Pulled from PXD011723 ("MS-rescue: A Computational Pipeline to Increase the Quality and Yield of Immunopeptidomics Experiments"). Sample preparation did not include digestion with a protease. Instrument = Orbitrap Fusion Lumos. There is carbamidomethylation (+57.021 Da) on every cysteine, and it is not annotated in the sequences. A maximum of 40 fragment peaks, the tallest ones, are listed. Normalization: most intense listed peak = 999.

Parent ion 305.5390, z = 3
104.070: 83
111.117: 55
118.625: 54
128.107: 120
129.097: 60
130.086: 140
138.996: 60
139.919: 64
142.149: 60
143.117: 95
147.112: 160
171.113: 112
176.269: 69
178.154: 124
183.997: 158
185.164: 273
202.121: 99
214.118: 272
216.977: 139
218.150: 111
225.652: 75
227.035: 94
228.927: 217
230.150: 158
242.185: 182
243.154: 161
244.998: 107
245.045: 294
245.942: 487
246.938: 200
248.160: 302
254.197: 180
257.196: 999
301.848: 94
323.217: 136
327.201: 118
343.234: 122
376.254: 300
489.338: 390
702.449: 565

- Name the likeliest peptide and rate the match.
  VLGGVLKTK 0.99

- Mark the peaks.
  147.112 y1+, 248.160 y2+, 376.254 y3+, 489.338 y4+, 323.217 y6++, 702.449 y7+, 327.201 b4+, 130.086 y1-NH3+, 230.150 y2-H2O+, 185.164 a2+, 242.185 a3+, 214.118 int(GGV), 343.234 int(LKT)